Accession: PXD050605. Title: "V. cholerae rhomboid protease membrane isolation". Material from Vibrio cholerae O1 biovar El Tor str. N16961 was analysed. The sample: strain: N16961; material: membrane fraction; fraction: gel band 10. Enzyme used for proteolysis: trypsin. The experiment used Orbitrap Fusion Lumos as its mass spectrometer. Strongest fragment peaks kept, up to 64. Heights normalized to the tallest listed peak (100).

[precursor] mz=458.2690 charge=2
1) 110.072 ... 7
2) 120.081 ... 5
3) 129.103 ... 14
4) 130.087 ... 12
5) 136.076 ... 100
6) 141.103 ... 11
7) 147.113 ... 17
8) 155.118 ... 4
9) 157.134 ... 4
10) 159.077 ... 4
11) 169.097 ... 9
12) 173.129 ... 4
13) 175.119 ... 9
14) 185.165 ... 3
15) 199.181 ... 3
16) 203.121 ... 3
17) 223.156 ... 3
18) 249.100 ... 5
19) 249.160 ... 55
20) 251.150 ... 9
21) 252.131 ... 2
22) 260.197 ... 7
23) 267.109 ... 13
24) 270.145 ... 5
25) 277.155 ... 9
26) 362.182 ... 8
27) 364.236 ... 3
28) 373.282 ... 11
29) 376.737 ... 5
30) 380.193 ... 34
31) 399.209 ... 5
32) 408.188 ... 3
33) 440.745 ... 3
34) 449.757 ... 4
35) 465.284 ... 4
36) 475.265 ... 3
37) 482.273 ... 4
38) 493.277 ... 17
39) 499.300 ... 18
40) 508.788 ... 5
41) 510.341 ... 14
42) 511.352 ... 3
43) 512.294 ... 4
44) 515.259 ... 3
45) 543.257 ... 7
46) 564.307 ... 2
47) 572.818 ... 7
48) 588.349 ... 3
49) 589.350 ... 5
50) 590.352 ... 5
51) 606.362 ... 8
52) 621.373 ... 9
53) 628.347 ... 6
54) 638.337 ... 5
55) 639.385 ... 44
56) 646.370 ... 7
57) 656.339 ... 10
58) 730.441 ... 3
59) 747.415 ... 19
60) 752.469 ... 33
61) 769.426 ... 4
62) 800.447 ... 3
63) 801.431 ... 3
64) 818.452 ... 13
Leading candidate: YLEHLLK [high]
PTMs: none
Species: Vibrio cholerae
Precursor neutral mass: 914.523 Da
Peaks accounted for: imm H (110.072), y1-H2O (129.103), y1-NH3 (130.087), imm Y (136.076), y1 (147.113), int HL-CO (223.156), int EH-H2O (249.100), a2 (249.160), int HL (251.150), y2 (260.197), int EH (267.109), b2 (277.155), int LEH-H2O (362.182), int HLL (364.236), y3 (373.282), y6^2 (376.737), int LEH (380.193), precursor-NH3^2 (449.757), int LEHL (493.277), y4 (510.341), a4 (515.259), b4 (543.257), y5-H2O (621.373), a5 (628.347), b5-H2O (638.337), y5 (639.385), b5 (656.339), y6 (752.469), b6 (769.426)